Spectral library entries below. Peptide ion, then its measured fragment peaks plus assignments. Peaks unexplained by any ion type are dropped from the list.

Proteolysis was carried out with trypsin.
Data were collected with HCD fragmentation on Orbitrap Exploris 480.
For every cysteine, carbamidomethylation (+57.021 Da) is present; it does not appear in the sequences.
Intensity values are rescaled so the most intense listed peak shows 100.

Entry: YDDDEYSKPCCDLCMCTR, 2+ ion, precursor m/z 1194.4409
(136.08, 5) Imm-Y
(175.12, 4) y1
(216.13, 6) int. SK
(276.17, 2) y2
(279.10, 2) b2
(360.10, 5) int. DDE
(379.20, 5) int. YSK
(394.12, 2) b3
(408.14, 2) int. DEY
(436.20, 4) y3
(475.13, 5) int. DDDE
(509.15, 6) b4
(523.17, 3) int. DDEY
(567.24, 4) y4
(610.20, 5) a5
(620.18, 4) b5-H2O
(638.19, 15) b5
(686.75, 4) y10²⁺
(727.27, 6) y5
(750.80, 6) y11²⁺
(773.26, 7) a6
(783.24, 3) b6-H2O
(794.31, 5) y12²⁺
(801.25, 10) b6
(840.35, 14) y6
(870.28, 5) b7-H2O
(875.84, 6) y13²⁺
(876.35, 8) y13²⁺ isotope
(888.29, 7) b7
(931.35, 2) y14-H2O²⁺
(940.37, 9) y14²⁺
(955.38, 3) y7
(997.88, 6) y15²⁺
(998.38, 11) b8-H2O
(1016.38, 11) b8
(1055.40, 10) y16²⁺
(1115.41, 4) y8
(1185.44, 6) prec-H2O²⁺
(1185.94, 12) prec-H2O²⁺ isotope
(1275.44, 3) y9
(1355.46, 2) y10-NH3
(1372.49, 100) y10
(1500.59, 8) y11
(1548.52, 5) b12
(1587.62, 10) y12
(1750.69, 3) y13
Conf.: confident, 99%